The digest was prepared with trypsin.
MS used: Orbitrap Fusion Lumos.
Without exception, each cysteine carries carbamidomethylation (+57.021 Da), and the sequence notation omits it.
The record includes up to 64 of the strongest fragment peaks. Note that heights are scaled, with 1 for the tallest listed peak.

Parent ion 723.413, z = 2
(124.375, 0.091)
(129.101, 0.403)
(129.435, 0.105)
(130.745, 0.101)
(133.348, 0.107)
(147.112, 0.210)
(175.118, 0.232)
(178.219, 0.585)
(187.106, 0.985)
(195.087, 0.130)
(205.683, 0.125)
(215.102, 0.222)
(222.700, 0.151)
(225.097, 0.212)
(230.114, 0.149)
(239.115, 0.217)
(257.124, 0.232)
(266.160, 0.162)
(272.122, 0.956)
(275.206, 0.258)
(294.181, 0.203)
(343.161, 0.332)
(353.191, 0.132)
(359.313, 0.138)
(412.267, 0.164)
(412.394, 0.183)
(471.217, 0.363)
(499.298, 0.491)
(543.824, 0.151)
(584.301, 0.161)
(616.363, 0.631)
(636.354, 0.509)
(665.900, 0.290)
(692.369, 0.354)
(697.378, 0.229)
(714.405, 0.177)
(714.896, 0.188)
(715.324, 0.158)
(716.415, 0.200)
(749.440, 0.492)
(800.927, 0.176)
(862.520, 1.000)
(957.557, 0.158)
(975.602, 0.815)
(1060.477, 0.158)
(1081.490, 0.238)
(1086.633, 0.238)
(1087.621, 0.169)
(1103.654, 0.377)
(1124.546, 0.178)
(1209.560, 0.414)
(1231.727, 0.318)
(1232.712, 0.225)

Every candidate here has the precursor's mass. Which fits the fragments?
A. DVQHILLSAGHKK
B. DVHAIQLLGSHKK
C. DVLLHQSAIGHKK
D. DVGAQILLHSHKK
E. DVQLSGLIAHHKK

It is D, DVGAQILLHSHKK.

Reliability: very high, 99%
Ions assigned: y1-H2O = 129.101, y1 = 147.112, a2 = 187.106, b2 = 215.102, internal-HS = 225.097, internal-GAQ = 257.124, internal-HK = 266.160, b3 = 272.122, y2 = 275.206, b4 = 343.161, internal-SHK = 353.191, y3 = 412.267, b5 = 471.217, y4 = 499.298, y9-NH3²⁺ = 543.824, b6 = 584.301, y11²⁺ = 616.363, y5 = 636.354, y12²⁺ = 665.900, b7 = 697.378, p-H2O²⁺ = 714.405, p-NH3²⁺ = 714.896, y6 = 749.440, y7 = 862.520, y8 = 975.602, y9-NH3 = 1086.633, y9 = 1103.654, y11 = 1231.727